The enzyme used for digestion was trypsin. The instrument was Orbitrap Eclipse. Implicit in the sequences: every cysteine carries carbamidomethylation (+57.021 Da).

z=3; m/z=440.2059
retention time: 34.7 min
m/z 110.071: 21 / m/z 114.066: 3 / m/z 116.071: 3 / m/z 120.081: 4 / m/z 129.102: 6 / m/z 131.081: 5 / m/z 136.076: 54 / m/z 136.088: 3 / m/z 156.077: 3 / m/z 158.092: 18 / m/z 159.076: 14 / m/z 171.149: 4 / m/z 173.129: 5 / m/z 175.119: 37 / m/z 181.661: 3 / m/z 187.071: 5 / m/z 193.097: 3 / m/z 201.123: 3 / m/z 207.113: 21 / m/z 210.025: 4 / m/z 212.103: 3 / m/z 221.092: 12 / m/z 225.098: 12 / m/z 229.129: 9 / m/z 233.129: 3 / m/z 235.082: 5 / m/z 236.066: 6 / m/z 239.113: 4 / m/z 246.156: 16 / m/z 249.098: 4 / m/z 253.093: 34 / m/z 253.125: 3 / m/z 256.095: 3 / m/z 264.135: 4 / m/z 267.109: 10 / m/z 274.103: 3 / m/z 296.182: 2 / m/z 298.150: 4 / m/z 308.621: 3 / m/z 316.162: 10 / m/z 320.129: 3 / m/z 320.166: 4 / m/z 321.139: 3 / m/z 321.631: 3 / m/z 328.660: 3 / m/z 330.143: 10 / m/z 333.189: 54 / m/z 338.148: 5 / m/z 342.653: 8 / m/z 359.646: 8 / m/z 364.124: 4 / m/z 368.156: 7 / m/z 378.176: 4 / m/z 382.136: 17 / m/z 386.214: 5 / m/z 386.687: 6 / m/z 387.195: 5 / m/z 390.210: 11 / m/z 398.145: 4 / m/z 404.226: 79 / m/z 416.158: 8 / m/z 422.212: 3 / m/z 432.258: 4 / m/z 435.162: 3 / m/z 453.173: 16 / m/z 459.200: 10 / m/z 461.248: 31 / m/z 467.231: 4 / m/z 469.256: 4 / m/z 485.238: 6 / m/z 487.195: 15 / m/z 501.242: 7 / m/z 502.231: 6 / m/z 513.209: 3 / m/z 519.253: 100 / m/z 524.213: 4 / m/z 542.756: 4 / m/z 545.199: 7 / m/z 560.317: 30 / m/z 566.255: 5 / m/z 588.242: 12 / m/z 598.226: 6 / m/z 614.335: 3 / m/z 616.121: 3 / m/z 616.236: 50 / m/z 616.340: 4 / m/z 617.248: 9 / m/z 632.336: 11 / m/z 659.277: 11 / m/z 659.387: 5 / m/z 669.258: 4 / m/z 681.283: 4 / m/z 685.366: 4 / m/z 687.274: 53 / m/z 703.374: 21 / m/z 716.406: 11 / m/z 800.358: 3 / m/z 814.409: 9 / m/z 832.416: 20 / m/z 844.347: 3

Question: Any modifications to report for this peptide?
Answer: None to report.

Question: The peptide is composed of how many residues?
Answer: It contains 12 residues.

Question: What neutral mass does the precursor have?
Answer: That works out to 1317.596 Da: (m/z − 1.00728) × 3.

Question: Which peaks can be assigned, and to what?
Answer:
- 110.071: imm H
- 131.081: internal AS-CO
- 136.076: imm Y
- 158.092: y1-NH3
- 159.076: internal AS
- 175.119: y1
- 187.071: internal DA
- 207.113: a2
- 225.098: internal DH-CO
- 229.129: y2-NH3
- 239.113: internal HE-CO
- 246.156: y2
- 249.098: internal HE-H2O
- 253.093: internal DH
- 256.095: internal DAS-H2O
- 267.109: internal HE
- 274.103: internal DAS
- 308.621: b5++
- 316.162: y3-NH3
- 333.189: y3
- 338.148: internal HEA
- 364.124: internal DHE-H2O
- 382.136: internal DHE
- 386.214: y4-H2O
- 387.195: y4-NH3
- 404.226: y4
- 416.158: internal YDH
- 453.173: internal DHEA
- 459.200: a4
- 485.238: y9++
- 487.195: b4
- 501.242: y5-H2O
- 502.231: y5-NH3
- 519.253: y5
- 542.756: y10++
- 545.199: internal YDHE
- 588.242: a5
- 598.226: b5-H2O
- 616.236: b5
- 632.336: y6
- 659.277: a6
- 669.258: b6-H2O
- 685.366: y7-H2O
- 687.274: b6
- 703.374: y7
- 800.358: b7
- 814.409: y8-H2O
- 832.416: y8

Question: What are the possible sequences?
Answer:
1) AYDHEAIDASAR, probability 99%